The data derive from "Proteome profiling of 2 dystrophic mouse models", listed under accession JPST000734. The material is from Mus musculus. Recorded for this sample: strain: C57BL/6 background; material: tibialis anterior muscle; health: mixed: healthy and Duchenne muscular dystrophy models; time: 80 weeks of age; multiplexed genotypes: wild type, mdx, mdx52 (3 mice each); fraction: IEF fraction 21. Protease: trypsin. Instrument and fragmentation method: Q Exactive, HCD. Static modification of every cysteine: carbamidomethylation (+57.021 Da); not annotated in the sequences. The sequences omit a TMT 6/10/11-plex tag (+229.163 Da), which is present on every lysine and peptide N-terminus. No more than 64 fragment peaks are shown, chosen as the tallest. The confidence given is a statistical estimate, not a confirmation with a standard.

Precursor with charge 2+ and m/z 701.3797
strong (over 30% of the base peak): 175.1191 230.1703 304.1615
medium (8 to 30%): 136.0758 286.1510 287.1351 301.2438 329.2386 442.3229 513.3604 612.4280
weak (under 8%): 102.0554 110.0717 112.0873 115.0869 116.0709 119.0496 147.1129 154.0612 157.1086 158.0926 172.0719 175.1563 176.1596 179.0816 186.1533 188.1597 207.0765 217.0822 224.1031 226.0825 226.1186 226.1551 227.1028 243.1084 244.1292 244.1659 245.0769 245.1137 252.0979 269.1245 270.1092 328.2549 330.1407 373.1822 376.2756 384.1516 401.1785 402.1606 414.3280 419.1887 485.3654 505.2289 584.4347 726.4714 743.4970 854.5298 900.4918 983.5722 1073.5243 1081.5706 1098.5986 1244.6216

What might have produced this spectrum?
VLAVNQEN[Deamidated]ER (very strong, 99%)

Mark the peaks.
304.16,y2
175.12,y1
230.17,cleaved tag
513.36,b3
329.24,b1
442.32,b2
301.24,a1
612.43,b4
287.14,y2-17
286.15,y2-18
158.09,y1-17
726.47,b5
419.19,y3
1098.60,b8
112.09,immonium R-17
854.53,b6
157.11,y1-18
414.33,a2
401.18,y3-18
983.57,b7
485.37,a3
243.11,internal NQ
1073.52,y9
584.43,a4
102.06,immonium E
402.16,y3-17
1081.57,b8-17
245.08,internal EN[Deamidated]
217.08,internal EN[Deamidated]-28

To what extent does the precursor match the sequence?
Referenced to the computed m/z of 701.3804, the error is -1.0 ppm.

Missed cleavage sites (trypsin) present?
There are none.

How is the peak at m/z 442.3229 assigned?
What appears at m/z 442.3229 is b2, namely the first 2 residues (VL), charge 1+.